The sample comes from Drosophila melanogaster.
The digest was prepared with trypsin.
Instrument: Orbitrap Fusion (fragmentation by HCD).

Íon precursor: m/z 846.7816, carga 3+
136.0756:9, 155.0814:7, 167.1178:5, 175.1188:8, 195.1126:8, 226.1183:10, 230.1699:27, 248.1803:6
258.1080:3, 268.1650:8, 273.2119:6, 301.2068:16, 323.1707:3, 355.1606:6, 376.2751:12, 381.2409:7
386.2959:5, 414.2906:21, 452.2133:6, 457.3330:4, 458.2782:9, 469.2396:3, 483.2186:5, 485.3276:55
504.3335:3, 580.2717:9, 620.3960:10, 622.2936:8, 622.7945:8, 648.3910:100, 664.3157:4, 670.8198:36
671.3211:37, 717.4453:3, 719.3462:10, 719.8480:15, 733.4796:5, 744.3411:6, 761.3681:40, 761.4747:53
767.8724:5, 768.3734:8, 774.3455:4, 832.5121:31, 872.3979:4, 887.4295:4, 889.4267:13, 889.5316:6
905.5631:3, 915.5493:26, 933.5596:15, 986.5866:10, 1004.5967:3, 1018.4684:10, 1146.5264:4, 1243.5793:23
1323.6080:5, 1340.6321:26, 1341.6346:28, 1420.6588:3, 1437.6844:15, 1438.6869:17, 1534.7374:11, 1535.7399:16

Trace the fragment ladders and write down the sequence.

The 3+ precursor ion, m/z 846.7816, has neutral mass 2537.323 Da.

From a start of water plus a proton (19.018), the y ions read from the C-terminal end:
y1 175.1188: +156.1010 = R
y(n) 664.3157: +489.1969 = a stretch that the mass alone does not identify
y(n) 761.3681: +97.0524 = P
y(n) 889.4267: +128.0586 = Q
y(n) 1018.4684: +129.0417 = E
y(n) 1146.5264: +128.0580 = Q
y(n) 1243.5793: +97.0529 = P
y(n) 1340.6321: +97.0528 = P
y(n) 1437.6844: +97.0523 = P
y(n) 1534.7374: +97.0530 = P
Step from the final y ion to the whole peptide (MH+): 1003.59 = a stretch that the mass alone does not identify

b ladder, read from the N-terminal end, beginning with a proton (1.007):
b1 301.2068: +300.1995 = A with the terminal +229.16
b2 414.2906: +113.0838 = L/I
b3 485.3276: +71.0370 = A
b4 648.3910: +163.0634 = Y
b5 761.4747: +113.0837 = L/I
b6 832.5121: +71.0374 = A
b7 933.5596: +101.0475 = T
b8 1004.5967: +71.0371 = A

From these steps alone: [+229.1629]-ALAYLATAPPPPQEQP<489.1969>R. Mass does not tell L from I, so L stands for either.

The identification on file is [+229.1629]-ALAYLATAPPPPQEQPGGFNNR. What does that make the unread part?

GGFNN accounts for the 489.1969 gap (calc. 489.197).
Peptide mass: 2537.323 Da (calculated).

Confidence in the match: near certain
Peak identities: 175.1188 y1, 664.3157 y6, 761.3681 y7, 889.4267 y8, 1018.4684 y9, 1146.5264 y10, 1243.5793 y11, 622.2936 y11(2+), 1340.6321 y12, 670.8198 y12(2+), 1437.6844 y13, 719.3462 y13(2+), 1534.7374 y14, 767.8724 y14(2+), 301.2068 b1, 414.2906 b2, 485.3276 b3, 648.3910 b4, 761.4747 b5, 832.5121 b6, 933.5596 b7, 1004.5967 b8, 744.3411 y7-17, 872.3979 y8-17, 1323.6080 y12-17, 1420.6588 y13-17, 915.5493 b7-18, 986.5866 b8-18, 273.2119 a1, 386.2959 a2, 457.3330 a3, 620.3960 a4, 733.4796 a5, 905.5631 a7, 155.0814 internal PG, 167.1178 internal PP-28, 195.1126 internal PP, 226.1183 internal PQ, 258.1080 internal QE, 323.1707 internal PPQ, 355.1606 internal PQE, 452.2133 internal PPQE, 483.2186 internal PQEQ, 580.2717 internal PPQEQ, 136.0756 immonium Y, 230.1699 cleaved tag, 622.7945 y11(2+)+i, 671.3211 y12(2+)+i, 719.8480 y13(2+)+i, 768.3734 y14(2+)+i, 1341.6346 y12+i, 1438.6869 y13+i, 1535.7399 y14+i